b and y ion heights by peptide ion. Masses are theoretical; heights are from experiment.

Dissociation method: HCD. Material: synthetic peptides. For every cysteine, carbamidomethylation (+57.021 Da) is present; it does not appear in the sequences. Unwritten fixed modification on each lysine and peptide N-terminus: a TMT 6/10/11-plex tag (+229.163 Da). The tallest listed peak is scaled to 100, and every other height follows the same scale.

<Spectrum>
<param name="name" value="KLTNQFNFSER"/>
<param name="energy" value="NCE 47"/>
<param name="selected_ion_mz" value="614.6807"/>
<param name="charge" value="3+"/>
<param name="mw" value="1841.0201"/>
<mz>175.119 294.218 304.162 350.760 391.194 401.284 458.305 521.241 522.334 538.262 587.428 595.869 652.305 652.890 700.512 799.373 801.560 915.603 927.432 1041.475 1142.522 1255.607</mz>
<rel_int>100 38 9 19 15 26 53 9 51 13 15 8 15 11 3 10 4 8 6 3 5 3</rel_int>
<ann>"y1" "b1 2+" "y2" "b2 2+" "y3" "b3 2+" "b4 2+" "y8 2+" "b5 2+" "y4" "b1" "b6 2+" "y5" "b7 2+" "b2" "y6" "b3" "b4" "y7" "y8" "y9" "y10"</ann>
</Spectrum>

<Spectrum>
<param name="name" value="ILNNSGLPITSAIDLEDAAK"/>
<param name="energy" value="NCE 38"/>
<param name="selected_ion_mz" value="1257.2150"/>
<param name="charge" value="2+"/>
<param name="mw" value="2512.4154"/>
<mz>343.254 376.276 447.313 456.338 518.350 570.381 633.377 684.424 762.419 771.456 828.478 875.504 941.562 990.531 1038.615 1103.615 1151.699 1174.652 1252.746 1261.684 1339.778 1362.731 1410.815 1572.868 1638.926 1830.006</mz>
<rel_int>79 66 38 41 100 31 29 28 16 24 72 37 73 18 4 8 9 6 4 9 2 12 3 17 2 1</rel_int>
<ann>"b1" "y1" "y2" "b2" "y3" "b3" "y4" "b4" "y5" "b5" "b6" "y6" "b7" "y7" "b8" "y8" "b9" "y9" "b10" "y10" "b11" "y11" "b12" "y13" "b14" "y16"</ann>
</Spectrum>

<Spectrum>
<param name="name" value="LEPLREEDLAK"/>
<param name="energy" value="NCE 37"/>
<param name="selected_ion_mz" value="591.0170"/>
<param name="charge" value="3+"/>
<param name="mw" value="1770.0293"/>
<mz>343.254 376.276 419.771 447.313 472.297 484.292 545.309 548.814 560.397 569.350 606.327 650.377 662.869 675.424 682.434 698.388 714.898 804.466 933.509 1211.647 1395.768</mz>
<rel_int>19 34 14 46 62 6 3 15 75 8 100 48 6 24 18 7 13 10 13 4 2</rel_int>
<ann>"b1" "y1" "b5 2+" "y2" "b2" "b6 2+" "y7 2+" "b7 2+" "y3" "b3" "b8 2+" "y9 2+" "b9 2+" "y4" "b4" "b10 2+" "y10 2+" "y5" "y6" "b8" "b10"</ann>
</Spectrum>